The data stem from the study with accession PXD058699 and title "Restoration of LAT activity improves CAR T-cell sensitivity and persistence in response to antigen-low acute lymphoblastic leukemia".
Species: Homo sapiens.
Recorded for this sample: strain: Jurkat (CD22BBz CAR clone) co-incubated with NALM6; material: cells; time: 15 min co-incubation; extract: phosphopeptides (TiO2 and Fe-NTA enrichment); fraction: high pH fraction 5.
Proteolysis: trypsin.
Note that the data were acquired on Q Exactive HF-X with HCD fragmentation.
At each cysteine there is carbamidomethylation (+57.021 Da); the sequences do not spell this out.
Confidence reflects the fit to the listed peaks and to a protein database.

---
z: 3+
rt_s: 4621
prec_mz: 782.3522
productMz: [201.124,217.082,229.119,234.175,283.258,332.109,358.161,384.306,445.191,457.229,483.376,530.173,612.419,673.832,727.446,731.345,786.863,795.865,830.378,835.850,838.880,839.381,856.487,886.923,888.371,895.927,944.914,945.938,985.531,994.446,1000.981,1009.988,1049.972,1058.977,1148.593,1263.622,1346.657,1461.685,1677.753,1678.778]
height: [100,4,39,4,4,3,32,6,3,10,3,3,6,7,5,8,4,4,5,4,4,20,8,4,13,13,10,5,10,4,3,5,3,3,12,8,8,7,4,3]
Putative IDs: {"DIEVLSEDT(+79.97)DYEEDEVTK(+4.03)K(+4.03)": "99%"}
Molecular formula: C95H142[2H]8N21O45P
Calculated mass: 2344.0334 Da
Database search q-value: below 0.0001
Source protein: AT-rich interactive domain-containing protein 4B (ARID4B, Q4LE39)
Residues: 785-803
Precursor neutral mass: 2344.035 Da
Peak labels:
mz,ion
201.124,a2
217.082,SE internal
229.119,b2
234.175,TK(+4.03) internal
283.258,y2
332.109,SED internal
358.161,b3
384.306,y3
445.191,LSED internal
457.229,b4
483.376,y4
612.419,y5
673.832,y11-H3PO4^2+
727.446,y6
731.345,y12-H3PO4^2+
795.865,y13-H3PO4^2+
835.850,y13-H2O^2+
839.381,y14-H3PO4^2+
856.487,y7
888.371,y14^2+
895.927,y15-H3PO4^2+
944.914,y15^2+
985.531,y8
994.446,y16^2+
1009.988,y17-H3PO4^2+
1049.972,y17-H2O^2+
1058.977,y17^2+
1148.593,y9
1263.622,y10
1346.657,y11-H3PO4
1461.685,y12-H3PO4
1677.753,y14-H3PO4